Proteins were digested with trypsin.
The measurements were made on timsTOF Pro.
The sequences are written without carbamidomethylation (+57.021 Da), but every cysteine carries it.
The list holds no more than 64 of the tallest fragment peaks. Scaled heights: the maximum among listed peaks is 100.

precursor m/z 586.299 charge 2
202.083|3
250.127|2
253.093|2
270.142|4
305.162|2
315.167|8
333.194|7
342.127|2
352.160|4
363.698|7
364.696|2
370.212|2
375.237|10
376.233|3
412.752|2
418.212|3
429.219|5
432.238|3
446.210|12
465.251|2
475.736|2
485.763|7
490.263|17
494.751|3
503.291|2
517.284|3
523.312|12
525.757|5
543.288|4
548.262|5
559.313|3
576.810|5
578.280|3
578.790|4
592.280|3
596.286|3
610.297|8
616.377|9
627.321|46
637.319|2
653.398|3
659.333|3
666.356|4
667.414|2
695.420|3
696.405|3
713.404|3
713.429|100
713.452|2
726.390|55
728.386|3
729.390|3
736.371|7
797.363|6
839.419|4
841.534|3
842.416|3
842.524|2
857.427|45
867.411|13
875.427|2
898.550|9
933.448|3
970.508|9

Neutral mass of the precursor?
The expression (m/z − 1.00728) × 2 evaluates to 1170.583 Da.

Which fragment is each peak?
202.083 b2 | 253.093 int(HD) | 305.162 y5-H2O(2+) | 315.167 b3 | 352.160 int(VHD) | 363.698 y6(2+) | 375.237 y3 | 418.212 a4 | 429.219 y7(2+) | 446.210 b4 | 485.763 y8(2+) | 490.263 y4 | 610.297 y5-NH3 | 627.321 y5 | 726.390 y6 | 797.363 b7 | 839.419 y7-H2O | 857.427 y7 | 970.508 y8

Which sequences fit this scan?
SNIMVHDLSR
P(correct): 0.99

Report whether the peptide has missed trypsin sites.
No missed sites.

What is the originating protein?
Vitellogenin domain-containing protein (EDS130_LOCUS5072, A0A813T2Y1, Adineta ricciae), residues 734 to 743; it is shared, with other genes numbering 1.

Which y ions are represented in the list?
y3, y4, y5, y6, y7 and y8.